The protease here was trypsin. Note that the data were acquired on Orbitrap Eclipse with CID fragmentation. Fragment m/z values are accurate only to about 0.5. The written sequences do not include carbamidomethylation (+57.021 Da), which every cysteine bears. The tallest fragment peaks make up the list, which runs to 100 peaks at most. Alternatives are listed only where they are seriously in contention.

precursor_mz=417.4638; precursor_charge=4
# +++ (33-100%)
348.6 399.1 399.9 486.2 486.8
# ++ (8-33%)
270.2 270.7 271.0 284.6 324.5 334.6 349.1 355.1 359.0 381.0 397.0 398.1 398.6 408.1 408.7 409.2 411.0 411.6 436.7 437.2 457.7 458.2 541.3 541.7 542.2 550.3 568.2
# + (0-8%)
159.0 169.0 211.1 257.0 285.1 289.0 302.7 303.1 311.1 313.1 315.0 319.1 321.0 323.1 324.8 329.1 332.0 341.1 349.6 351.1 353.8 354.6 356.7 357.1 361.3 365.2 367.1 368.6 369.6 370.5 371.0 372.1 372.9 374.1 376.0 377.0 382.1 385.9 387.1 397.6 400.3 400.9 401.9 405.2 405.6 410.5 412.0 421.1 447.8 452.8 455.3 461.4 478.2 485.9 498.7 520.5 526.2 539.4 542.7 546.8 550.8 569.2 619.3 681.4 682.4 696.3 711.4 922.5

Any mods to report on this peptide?
No, nothing to report.

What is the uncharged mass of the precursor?
From (m/z − 1.00728) × 4 we get 1665.826 Da.

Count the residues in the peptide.
The peptide has 14 residues.

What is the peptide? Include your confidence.
HWPFQVVNDGDKPK, probability 99%

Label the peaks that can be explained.
159.0: Imm-W, 284.6: b4++, 348.6: b5++, 421.1: b3, 436.7: y8++, 486.2: y9++, 541.3: y10-H2O++, 550.3: y10++ or b4-H2O, 568.2: b4, 569.2: b4 iso1, 696.3: b5

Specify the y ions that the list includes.
y8 and y9.

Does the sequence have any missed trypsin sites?
None present.

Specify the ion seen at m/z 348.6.
m/z 348.6 is identified as b5++, representing the first 5 residues (HWPFQ), charge 2+.